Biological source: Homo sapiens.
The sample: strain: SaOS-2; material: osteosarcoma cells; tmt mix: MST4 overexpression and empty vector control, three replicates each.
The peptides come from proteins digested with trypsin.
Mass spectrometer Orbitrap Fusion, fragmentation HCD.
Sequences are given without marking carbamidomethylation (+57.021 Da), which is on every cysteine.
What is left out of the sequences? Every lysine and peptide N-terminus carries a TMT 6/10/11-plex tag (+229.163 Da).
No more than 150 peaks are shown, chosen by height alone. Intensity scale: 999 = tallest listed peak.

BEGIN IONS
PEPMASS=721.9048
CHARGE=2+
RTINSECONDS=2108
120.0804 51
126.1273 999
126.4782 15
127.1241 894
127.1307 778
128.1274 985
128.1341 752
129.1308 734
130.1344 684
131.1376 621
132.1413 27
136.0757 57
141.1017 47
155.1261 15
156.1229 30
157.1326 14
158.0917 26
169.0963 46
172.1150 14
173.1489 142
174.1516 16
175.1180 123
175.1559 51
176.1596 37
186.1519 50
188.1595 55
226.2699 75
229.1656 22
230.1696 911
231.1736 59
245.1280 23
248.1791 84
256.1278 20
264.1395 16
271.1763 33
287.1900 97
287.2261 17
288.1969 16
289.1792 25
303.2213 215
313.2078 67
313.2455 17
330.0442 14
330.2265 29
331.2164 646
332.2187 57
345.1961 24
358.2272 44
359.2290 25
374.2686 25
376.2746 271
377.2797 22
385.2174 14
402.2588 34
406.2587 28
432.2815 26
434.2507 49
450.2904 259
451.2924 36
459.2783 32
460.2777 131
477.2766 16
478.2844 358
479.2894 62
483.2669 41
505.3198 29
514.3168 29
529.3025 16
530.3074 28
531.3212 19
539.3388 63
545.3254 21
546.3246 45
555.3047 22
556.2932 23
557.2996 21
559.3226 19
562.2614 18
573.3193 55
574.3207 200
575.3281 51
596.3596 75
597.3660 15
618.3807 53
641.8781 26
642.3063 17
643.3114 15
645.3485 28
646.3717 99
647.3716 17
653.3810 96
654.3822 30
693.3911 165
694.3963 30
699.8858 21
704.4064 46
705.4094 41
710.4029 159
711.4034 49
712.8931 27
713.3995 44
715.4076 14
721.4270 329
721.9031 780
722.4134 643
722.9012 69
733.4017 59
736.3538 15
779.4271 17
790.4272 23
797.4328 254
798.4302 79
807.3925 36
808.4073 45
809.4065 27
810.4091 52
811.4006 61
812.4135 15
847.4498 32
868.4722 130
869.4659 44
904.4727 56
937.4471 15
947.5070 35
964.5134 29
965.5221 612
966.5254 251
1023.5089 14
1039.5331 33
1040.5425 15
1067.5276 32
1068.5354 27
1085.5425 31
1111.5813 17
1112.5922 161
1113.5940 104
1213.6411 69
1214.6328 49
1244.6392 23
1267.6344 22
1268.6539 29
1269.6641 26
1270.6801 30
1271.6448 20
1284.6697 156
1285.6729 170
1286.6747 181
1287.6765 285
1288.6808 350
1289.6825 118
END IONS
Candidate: TFPASGGGYK [0.99]
PTMs: only the fixed ones
Formula: C61[13C]8H105N13[15N]2O18
Matched intensity: 71%
Bond coverage: 9 of 9
Species: Homo sapiens
Residues the ladder does not order: none
Fragment assignments: 120.0804 immonium F, 126.1273 tag reporter, 127.1241 tag reporter, 127.1307 tag reporter, 128.1274 tag reporter, 128.1341 tag reporter, 129.1308 tag reporter, 130.1344 tag reporter, 131.1376 tag reporter, 132.1413 tag reporter+i, 136.0757 immonium Y, 141.1017 int. PA-28, 169.0963 int. PA, 230.1696 cleaved tag, 231.1736 cleaved tag+i, 245.1280 int. FP, 256.1278 int. PAS, 303.2213 a1, 331.2164 b1, 332.2187 b1+i, 376.2746 y1, 377.2797 y1+i, 450.2904 a2, 451.2924 a2+i, 460.2777 b2-18, 478.2844 b2, 479.2894 b2+i, 483.2669 y8^2, 539.3388 y2, 596.3596 y3, 597.3660 y3+i, 618.3807 a4, 646.3717 b4, 647.3716 b4+i, 653.3810 y4, 654.3822 y4+i, 705.4094 a5, 710.4029 y5, 711.4034 y5+i, 712.8931 precursor-18^2, 713.3995 precursor-18^2+i, 721.9031 precursor^2, 733.4017 b5, 779.4271 y6-18, 790.4272 b6, 797.4328 y6, 798.4302 y6+i, 847.4498 b7, 868.4722 y7, 904.4727 b8, 947.5070 y8-18, 965.5221 y8, 966.5254 y8+i, 1039.5331 a9, 1040.5425 a9+i, 1067.5276 b9, 1068.5354 b9+i, 1112.5922 y9, 1113.5940 y9+i